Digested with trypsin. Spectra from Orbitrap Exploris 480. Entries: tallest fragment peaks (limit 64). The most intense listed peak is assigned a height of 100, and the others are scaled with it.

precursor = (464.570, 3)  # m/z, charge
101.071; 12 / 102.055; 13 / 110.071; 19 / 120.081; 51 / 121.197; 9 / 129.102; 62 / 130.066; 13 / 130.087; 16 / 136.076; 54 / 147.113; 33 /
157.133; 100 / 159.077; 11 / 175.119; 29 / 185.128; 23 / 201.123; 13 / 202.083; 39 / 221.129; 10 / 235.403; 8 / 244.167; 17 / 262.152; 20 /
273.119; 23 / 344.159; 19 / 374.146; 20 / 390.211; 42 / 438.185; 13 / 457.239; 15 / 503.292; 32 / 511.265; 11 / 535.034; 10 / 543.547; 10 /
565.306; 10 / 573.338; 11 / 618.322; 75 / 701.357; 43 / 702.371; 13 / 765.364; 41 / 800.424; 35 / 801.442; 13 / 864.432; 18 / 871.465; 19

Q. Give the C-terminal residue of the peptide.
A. R, arginine.

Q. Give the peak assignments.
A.
101.07	Q immonium
157.13	a2
175.12	y1
185.13	b2
201.12	int LS
202.08	int SN
244.17	a3
262.15	y2
273.12	int SNA
344.16	int SNAA
390.21	y3
457.24	b5
503.29	y4
618.32	y5
701.36	y6-64
765.36	y6
800.42	y7-64
864.43	y7
871.47	y8-64

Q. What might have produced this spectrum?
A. {"ALSNAAVM[Oxidation]DLQSR": "almost certain, 99%"}

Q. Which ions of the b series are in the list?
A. b2 and b5.

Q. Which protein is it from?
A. Cytochrome c oxidase subunit 5A, mitochondrial (COX5A, P00424), residues 25 to 37.